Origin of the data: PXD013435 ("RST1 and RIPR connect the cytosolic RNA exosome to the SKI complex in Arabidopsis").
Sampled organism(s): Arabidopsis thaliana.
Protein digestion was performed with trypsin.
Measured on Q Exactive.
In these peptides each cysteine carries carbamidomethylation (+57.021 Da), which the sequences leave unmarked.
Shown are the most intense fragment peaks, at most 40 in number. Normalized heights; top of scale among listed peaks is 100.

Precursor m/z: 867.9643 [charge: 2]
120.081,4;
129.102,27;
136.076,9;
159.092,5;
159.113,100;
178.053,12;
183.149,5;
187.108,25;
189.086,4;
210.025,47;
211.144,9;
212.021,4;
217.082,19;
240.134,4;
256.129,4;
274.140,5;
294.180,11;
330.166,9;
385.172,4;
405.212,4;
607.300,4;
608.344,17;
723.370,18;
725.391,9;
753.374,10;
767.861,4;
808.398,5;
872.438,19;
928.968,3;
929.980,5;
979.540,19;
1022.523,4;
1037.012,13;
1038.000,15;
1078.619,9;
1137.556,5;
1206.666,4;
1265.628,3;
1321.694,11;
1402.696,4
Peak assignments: y7 at 753.374; y9 at 979.540; y10 at 1078.619; y11 at 1206.666; y12 at 1321.694; y13++ at 725.391; a2 at 129.102; imm F at 120.081
Call: GVEKDQVLLFAAMASR
Confidence: 0.90
PTMs: none | Elemental formula: C76H127N21O23S | Theoretical neutral mass: 1733.9134 Da | Intensity explained: 19% | Bond coverage: 6 of 15 | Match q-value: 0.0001 | Order taken from the database: G1-E3, F10-R16